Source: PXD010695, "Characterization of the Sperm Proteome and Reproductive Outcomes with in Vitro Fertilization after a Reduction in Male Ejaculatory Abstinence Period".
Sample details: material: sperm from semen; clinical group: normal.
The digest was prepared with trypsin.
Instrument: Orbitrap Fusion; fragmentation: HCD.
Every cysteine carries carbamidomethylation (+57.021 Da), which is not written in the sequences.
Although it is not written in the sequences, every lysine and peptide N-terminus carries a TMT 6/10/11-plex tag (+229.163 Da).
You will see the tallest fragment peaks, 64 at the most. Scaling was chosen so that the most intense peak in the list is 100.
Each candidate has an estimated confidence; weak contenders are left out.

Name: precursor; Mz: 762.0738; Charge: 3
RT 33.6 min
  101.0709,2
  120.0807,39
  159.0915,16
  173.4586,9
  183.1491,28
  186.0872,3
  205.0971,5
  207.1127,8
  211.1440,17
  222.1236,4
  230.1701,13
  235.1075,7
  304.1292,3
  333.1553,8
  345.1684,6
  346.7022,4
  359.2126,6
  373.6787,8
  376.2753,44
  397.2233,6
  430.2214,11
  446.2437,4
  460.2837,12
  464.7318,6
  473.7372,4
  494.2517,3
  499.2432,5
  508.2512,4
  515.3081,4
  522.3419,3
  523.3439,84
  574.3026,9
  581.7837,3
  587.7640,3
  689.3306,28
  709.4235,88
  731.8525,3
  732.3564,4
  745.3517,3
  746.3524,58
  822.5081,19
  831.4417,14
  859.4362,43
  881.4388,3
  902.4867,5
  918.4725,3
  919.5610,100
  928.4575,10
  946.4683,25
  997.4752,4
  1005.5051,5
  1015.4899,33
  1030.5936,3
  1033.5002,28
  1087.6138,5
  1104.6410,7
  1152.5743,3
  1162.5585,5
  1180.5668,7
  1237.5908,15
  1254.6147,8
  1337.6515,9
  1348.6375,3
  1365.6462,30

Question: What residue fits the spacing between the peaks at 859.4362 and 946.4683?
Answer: The spacing comes out at 87.0321. That corresponds to serine (S), residue mass 87.0320.

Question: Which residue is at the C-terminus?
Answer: Lysine (K)

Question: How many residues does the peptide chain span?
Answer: 16 residues long.

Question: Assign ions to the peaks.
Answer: 101.0709 is imm Q, 120.0807 is imm F, 159.0915 is imm W, 183.1491 is internal PL-CO, 186.0872 is internal GQ, 205.0971 is internal FG, 207.1127 is internal SF-CO, 211.1440 is internal PL, 230.1701 is whole tag, 235.1075 is internal SF, 333.1553 is internal FGQ, 346.7022 is y3-NH3 2+, 359.2126 is b1, 376.2753 is y1, 397.2233 is internal PLW, 446.2437 is b2, 460.2837 is y5 2+, 523.3439 is y2, 574.3026 is b3, 689.3306 is b4, 709.4235 is y3, 746.3524 is b5, 822.5081 is y4, 831.4417 is a6, 859.4362 is b6, 918.4725 is a7, 919.5610 is y5, 928.4575 is b7-H2O, 946.4683 is b7, 1005.5051 is a8, 1015.4899 is b8-H2O, 1030.5936 is y6-NH3, 1033.5002 is b8, 1087.6138 is y7-NH3, 1104.6410 is y7, 1152.5743 is a9, 1162.5585 is b9-H2O, 1180.5668 is b9, 1237.5908 is b10, 1337.6515 is a11, 1365.6462 is b11

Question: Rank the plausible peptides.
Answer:
  ESQDGLSSFGQPLWFK (very high)

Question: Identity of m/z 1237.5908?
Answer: The identity of the m/z 1237.5908 peak is b10: the first 10 residues (ESQDGLSSFG), charge 1+.

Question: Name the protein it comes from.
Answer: Leucine-rich repeat-containing protein 37A (LRRC37A, A6NMS7), residues 1636 to 1651 (not unique: other genes encoding it, 1).

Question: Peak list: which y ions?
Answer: y1, y2, y3, y4, y5 and y7.